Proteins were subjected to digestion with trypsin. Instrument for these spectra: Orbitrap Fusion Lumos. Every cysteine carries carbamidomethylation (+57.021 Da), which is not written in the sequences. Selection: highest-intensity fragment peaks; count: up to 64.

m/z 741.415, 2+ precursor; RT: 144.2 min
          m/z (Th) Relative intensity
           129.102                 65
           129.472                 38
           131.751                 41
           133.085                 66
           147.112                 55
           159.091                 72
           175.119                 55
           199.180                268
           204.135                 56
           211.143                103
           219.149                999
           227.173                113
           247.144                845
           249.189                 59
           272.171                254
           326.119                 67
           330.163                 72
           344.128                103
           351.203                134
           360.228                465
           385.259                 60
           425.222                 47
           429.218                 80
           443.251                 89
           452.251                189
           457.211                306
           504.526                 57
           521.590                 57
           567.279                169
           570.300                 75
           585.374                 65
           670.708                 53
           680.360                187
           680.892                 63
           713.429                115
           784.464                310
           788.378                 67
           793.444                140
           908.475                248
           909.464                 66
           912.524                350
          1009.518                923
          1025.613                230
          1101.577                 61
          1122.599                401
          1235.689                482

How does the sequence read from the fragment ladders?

The precursor sits at m/z 741.415 with charge 2+, so the neutral mass is 1480.815 Da.

Starting from water plus a proton (19.018), the y series reads from the C-terminus:
y1 147.112: +128.094 = K
y2 204.135: +57.023 = G
y3 351.203: +147.068 = F
y4 452.251: +101.048 = T
y5 567.279: +115.028 = D
y6 680.360: +113.081 = L/I
y7 793.444: +113.084 = L/I
y8 908.475: +115.031 = D
y9 1009.518: +101.043 = T
y10 1122.599: +113.081 = L/I
y11 1235.689: +113.090 = L/I
From the final y ion to the whole peptide (MH+): 246.13 = tentatively F + V, order unknown

In the b series, reading runs from the N-terminus and begins at a proton (1.007):
b2 247.144: +246.137 = tentatively F + V, order unknown
b3 360.228: +113.084 = L/I

What the steps support is [gap 246.137]LLTDLLDTFGK; they leave the rest open. L stands for leucine or isoleucine, which have the same mass.

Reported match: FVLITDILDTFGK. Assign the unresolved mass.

246.137 = FV (calculated 246.137)
The peptide's calculated mass is 1480.818 Da.

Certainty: 0.99
Peak labels: a_2 (219.149); y_9 (1009.518); b_2 (247.144); y_11 (1235.689); b_3 (360.228); y_10 (1122.599); b_7-H2O (784.464); y_8 (908.475); y_4 (452.251); y_6 (680.360); y_5 (567.279); y_7 (793.444); y_3 (351.203); int. LITD (443.251); int. ITD (330.163); y_1-H2O (129.102); y_2 (204.135); y_1 (147.112)